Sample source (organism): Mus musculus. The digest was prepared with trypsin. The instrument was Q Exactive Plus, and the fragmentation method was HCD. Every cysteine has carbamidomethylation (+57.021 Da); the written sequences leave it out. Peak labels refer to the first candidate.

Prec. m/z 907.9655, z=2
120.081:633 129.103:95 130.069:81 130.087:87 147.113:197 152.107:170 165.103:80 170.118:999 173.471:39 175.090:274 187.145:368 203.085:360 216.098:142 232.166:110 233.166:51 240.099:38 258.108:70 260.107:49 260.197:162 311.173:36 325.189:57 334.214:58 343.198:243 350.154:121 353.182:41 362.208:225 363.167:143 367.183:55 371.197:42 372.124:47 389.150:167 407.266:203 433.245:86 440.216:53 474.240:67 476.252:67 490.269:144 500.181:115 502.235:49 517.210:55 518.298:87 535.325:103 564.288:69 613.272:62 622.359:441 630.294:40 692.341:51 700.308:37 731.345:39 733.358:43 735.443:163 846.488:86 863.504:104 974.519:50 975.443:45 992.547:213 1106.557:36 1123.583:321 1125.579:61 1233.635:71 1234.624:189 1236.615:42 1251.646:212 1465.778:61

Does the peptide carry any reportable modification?
Modified: yes (hydroxyisobutyrylation on K4).

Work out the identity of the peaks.
120.081 immonium F | 622.359 y5 | 203.085 b2 | 1123.583 y9 | 175.090 a2 | 343.198 internal K[hydroxyisobutyryl]Q | 362.208 internal FK[hydroxyisobutyryl] | 992.547 y8 | 1251.646 y10 | 407.266 y3 | 147.113 y1 | 1234.624 y10-17 | 389.150 internal QME | 735.443 y6 | 260.197 y2 | 490.269 internal FK[hydroxyisobutyryl]Q | 363.167 internal SQF | 216.098 internal SQ | 350.154 b3 | 863.504 y7 | 535.325 y4 | 129.103 y1-18 | 130.087 y1-17 | 518.298 y4-17 | 433.245 internal AFK[hydroxyisobutyryl] | 1233.635 y10-18 | 258.108 internal EQ | 564.288 b4 | 476.252 internal ISQF | 474.240 internal K[hydroxyisobutyryl]QM | 1465.778 y11 | 334.214 internal FK[hydroxyisobutyryl]-28 | 517.210 internal QMEQ | 692.341 b5 | 502.235 internal MEQI | 260.107 internal QM | 371.197 internal EQI | 353.182 internal EQI-18 | 240.099 internal EQ-18 | 1106.557 y9-17

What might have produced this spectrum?
MAFK[hydroxyisobutyryl]QMEQISQFLK
ID confidence: 90%

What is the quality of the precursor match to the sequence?
Expected m/z 907.9626; deviation +3.2 ppm.

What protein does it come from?
Transgelin-3 (Tagln3, Q9R1Q8), residues 85 to 98.